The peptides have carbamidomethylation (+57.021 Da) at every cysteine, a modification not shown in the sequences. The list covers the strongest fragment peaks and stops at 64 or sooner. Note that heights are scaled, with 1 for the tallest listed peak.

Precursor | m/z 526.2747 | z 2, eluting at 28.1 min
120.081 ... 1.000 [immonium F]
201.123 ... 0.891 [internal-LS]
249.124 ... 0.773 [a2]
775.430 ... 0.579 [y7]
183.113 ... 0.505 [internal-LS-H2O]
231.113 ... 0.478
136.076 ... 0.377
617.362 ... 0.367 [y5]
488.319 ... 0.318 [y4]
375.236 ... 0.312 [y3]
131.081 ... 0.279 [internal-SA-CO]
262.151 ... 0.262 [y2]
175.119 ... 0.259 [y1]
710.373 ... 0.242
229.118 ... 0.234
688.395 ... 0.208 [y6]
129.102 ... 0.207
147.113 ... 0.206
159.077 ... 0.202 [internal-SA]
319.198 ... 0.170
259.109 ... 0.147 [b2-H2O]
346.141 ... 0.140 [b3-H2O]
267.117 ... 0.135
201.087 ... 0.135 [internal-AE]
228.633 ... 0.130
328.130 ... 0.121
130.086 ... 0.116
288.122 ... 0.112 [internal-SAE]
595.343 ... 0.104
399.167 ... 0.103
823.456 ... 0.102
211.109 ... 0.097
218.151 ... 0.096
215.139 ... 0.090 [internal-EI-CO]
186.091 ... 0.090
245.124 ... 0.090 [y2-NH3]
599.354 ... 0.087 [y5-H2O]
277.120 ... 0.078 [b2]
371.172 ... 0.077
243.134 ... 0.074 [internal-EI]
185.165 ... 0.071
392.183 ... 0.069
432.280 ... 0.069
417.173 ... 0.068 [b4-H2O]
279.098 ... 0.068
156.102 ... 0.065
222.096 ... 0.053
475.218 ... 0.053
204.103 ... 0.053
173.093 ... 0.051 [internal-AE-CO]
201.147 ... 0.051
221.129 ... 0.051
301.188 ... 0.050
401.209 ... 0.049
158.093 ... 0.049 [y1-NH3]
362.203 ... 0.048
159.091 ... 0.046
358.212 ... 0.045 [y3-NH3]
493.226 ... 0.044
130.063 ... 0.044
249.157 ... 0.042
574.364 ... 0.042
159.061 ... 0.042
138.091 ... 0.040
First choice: EFSAEILSR (confidence 99%)
Modifications: none; Formula: C46H74N12O16; Error: +0.3 ppm; Bonds covered: 7 of 8; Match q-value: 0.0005; Neutral mass: 1050.535 Da; Residues whose order the peaks leave open: E1-F2

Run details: Proteolytic enzyme: trypsin. MS/MS on Q Exactive HF, fragmentation by HCD.